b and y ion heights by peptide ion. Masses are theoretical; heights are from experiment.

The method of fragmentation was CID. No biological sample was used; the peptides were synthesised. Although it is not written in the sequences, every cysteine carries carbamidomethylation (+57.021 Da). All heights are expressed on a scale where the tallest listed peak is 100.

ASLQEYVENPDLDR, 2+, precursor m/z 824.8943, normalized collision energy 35
Ion at 272.16, int. 1 = b3
Ion at 290.15, int. 5 = y2
Ion at 400.22, int. 4 = b4
Ion at 403.23, int. 10 = y3
Ion at 479.24, int. 1 = y8^2
Ion at 518.26, int. 3 = y4
Ion at 529.26, int. 12 = b5
Ion at 560.77, int. 3 = y9^2
Ion at 615.31, int. 100 = y5
Ion at 625.29, int. 4 = y10^2
Ion at 689.32, int. 10 = y11^2
Ion at 692.33, int. 15 = b6
Ion at 729.35, int. 57 = y6
Ion at 789.38, int. 13 = y13^2
Ion at 791.39, int. 25 = b7
Ion at 858.40, int. 53 = y7
Ion at 920.44, int. 31 = b8
Ion at 957.46, int. 32 = y8
Ion at 1034.48, int. 39 = b9
Ion at 1120.53, int. 34 = y9
Ion at 1131.53, int. 1 = b10
Ion at 1246.56, int. 6 = b11
Ion at 1249.57, int. 16 = y10
Ion at 1359.64, int. 4 = b12
Ion at 1377.63, int. 2 = y11
Ion at 1474.67, int. 2 = b13

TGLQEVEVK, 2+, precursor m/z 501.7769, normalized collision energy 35
Ion at 147.11, int. 4 = y1
Ion at 159.08, int. 6 = b2
Ion at 237.65, int. 1 = y4^2
Ion at 246.18, int. 26 = y2
Ion at 272.16, int. 22 = b3
Ion at 302.17, int. 1 = y5^2
Ion at 366.20, int. 5 = y6^2
Ion at 375.22, int. 19 = y3
Ion at 400.22, int. 15 = b4
Ion at 422.74, int. 59 = y7^2
Ion at 451.25, int. 3 = y8^2
Ion at 474.29, int. 27 = y4
Ion at 529.26, int. 9 = b5
Ion at 603.33, int. 63 = y5
Ion at 628.33, int. 12 = b6
Ion at 731.39, int. 100 = y6
Ion at 757.37, int. 23 = b7
Ion at 844.48, int. 19 = y7
Ion at 856.44, int. 18 = b8
Ion at 901.50, int. 10 = y8

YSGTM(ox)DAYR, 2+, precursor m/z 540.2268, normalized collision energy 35
Ion at 175.12, int. 5 = y1
Ion at 251.10, int. 27 = b2
Ion at 308.12, int. 1 = b3
Ion at 336.14, int. 4 = y5^2
Ion at 338.18, int. 12 = y2
Ion at 386.67, int. 3 = y6^2
Ion at 409.17, int. 15 = b4
Ion at 409.22, int. 15 = y3
Ion at 415.18, int. 18 = y7^2
Ion at 458.70, int. 20 = y8^2
Ion at 524.25, int. 15 = y4
Ion at 556.21, int. 2 = b5
Ion at 671.23, int. 27 = b6
Ion at 671.28, int. 27 = y5
Ion at 742.27, int. 2 = b7
Ion at 772.33, int. 11 = y6
Ion at 829.35, int. 100 = y7
Ion at 905.33, int. 3 = b8
Ion at 916.38, int. 22 = y8

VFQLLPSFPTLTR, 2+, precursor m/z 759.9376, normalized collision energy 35
Ion at 247.14, int. 1 = b2
Ion at 276.17, int. 1 = y2
Ion at 375.20, int. 5 = b3
Ion at 389.25, int. 1 = y3
Ion at 488.29, int. 9 = b4
Ion at 490.30, int. 1 = y4
Ion at 516.30, int. 1 = y9^2
Ion at 587.35, int. 4 = y5
Ion at 601.37, int. 47 = b5
Ion at 636.87, int. 4 = y11^2
Ion at 698.42, int. 1 = b6
Ion at 710.40, int. 1 = y12^2
Ion at 734.42, int. 1 = y6
Ion at 785.46, int. 1 = b7
Ion at 821.45, int. 1 = y7
Ion at 918.50, int. 100 = y8
Ion at 932.52, int. 2 = b8
Ion at 1029.58, int. 1 = b9
Ion at 1031.59, int. 7 = y9
Ion at 1130.62, int. 1 = b10
Ion at 1144.67, int. 3 = y10
Ion at 1243.71, int. 1 = b11
Ion at 1272.73, int. 1 = y11
Ion at 1344.76, int. 1 = b12

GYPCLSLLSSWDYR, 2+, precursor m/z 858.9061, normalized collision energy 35
Ion at 318.14, int. 1 = b3
Ion at 338.18, int. 5 = y2
Ion at 453.21, int. 2 = y3
Ion at 478.18, int. 1 = b4
Ion at 520.26, int. 1 = y8^2
Ion at 591.26, int. 4 = b5
Ion at 620.32, int. 1 = y10^2
Ion at 639.29, int. 4 = y4
Ion at 678.29, int. 2 = b6
Ion at 700.34, int. 1 = y11^2
Ion at 726.32, int. 9 = y5
Ion at 748.86, int. 100 = y12^2
Ion at 791.38, int. 5 = b7
Ion at 813.35, int. 21 = y6
Ion at 904.46, int. 11 = b8
Ion at 926.44, int. 11 = y7
Ion at 991.49, int. 4 = b9
Ion at 1039.52, int. 4 = y8
Ion at 1078.52, int. 2 = b10
Ion at 1126.55, int. 9 = y9
Ion at 1239.64, int. 2 = y10
Ion at 1264.60, int. 1 = b11
Ion at 1379.63, int. 3 = b12
Ion at 1399.67, int. 1 = y11
Ion at 1496.72, int. 1 = y12
Ion at 1542.69, int. 1 = b13

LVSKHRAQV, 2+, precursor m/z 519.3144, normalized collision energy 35
Ion at 213.16, int. 4 = b2
Ion at 237.15, int. 1 = y4^2
Ion at 246.14, int. 1 = y2
Ion at 283.18, int. 1 = b5^2
Ion at 300.19, int. 5 = b3
Ion at 305.67, int. 3 = y5^2
Ion at 317.18, int. 1 = y3
Ion at 361.23, int. 5 = b6^2
Ion at 369.72, int. 7 = y6^2
Ion at 396.75, int. 2 = b7^2
Ion at 413.24, int. 62 = y7^2
Ion at 428.29, int. 28 = b4
Ion at 460.77, int. 100 = b8^2
Ion at 462.77, int. 14 = y8^2
Ion at 473.28, int. 18 = y4
Ion at 565.35, int. 1 = b5
Ion at 610.34, int. 68 = y5
Ion at 721.45, int. 4 = b6
Ion at 738.44, int. 4 = y6
Ion at 792.48, int. 5 = b7
Ion at 825.47, int. 29 = y7
Ion at 920.54, int. 1 = b8
Ion at 924.54, int. 1 = y8

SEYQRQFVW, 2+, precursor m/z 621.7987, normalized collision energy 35
Ion at 205.10, int. 25 = y1
Ion at 217.08, int. 2 = b2
Ion at 304.17, int. 12 = y2
Ion at 368.20, int. 1 = y5^2
Ion at 380.15, int. 2 = b3
Ion at 432.23, int. 1 = y6^2
Ion at 451.23, int. 2 = y3
Ion at 470.22, int. 9 = b7^2
Ion at 508.20, int. 2 = b4
Ion at 513.76, int. 20 = y7^2
Ion at 519.75, int. 75 = b8^2
Ion at 578.28, int. 2 = y8^2
Ion at 579.29, int. 3 = y4
Ion at 664.30, int. 6 = b5
Ion at 735.39, int. 6 = y5
Ion at 792.36, int. 8 = b6
Ion at 863.45, int. 5 = y6
Ion at 939.43, int. 23 = b7
Ion at 1026.52, int. 5 = y7
Ion at 1038.50, int. 100 = b8
Ion at 1155.56, int. 1 = y8

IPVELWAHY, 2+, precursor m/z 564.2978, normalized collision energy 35
Ion at 182.08, int. 30 = y1
Ion at 211.14, int. 2 = b2
Ion at 288.63, int. 1 = y4^2
Ion at 310.21, int. 1 = b3
Ion at 319.14, int. 4 = y2
Ion at 345.17, int. 1 = y5^2
Ion at 390.18, int. 3 = y3
Ion at 439.26, int. 4 = b4
Ion at 473.76, int. 52 = b8^2
Ion at 507.76, int. 67 = y8^2
Ion at 552.34, int. 2 = b5
Ion at 576.26, int. 4 = y4
Ion at 689.34, int. 6 = y5
Ion at 738.42, int. 1 = b6
Ion at 809.46, int. 4 = b7
Ion at 818.38, int. 12 = y6
Ion at 917.45, int. 9 = y7
Ion at 946.51, int. 100 = b8
Ion at 1014.50, int. 7 = y8

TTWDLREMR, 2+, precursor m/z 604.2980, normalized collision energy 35
Ion at 175.12, int. 5 = y1
Ion at 203.10, int. 3 = b2
Ion at 296.16, int. 1 = y4^2
Ion at 306.16, int. 90 = y2
Ion at 352.70, int. 98 = y5^2
Ion at 387.20, int. 1 = b6^2
Ion at 389.18, int. 5 = b3
Ion at 410.21, int. 6 = y6^2
Ion at 435.20, int. 8 = y3
Ion at 451.72, int. 1 = b7^2
Ion at 503.25, int. 16 = y7^2
Ion at 504.21, int. 9 = b4
Ion at 517.24, int. 2 = b8^2
Ion at 553.77, int. 8 = y8^2
Ion at 591.30, int. 2 = y4
Ion at 617.29, int. 1 = b5
Ion at 704.39, int. 12 = y5
Ion at 773.39, int. 7 = b6
Ion at 819.41, int. 4 = y6
Ion at 902.44, int. 100 = b7
Ion at 1005.49, int. 3 = y7
Ion at 1033.48, int. 16 = b8
Ion at 1106.54, int. 1 = y8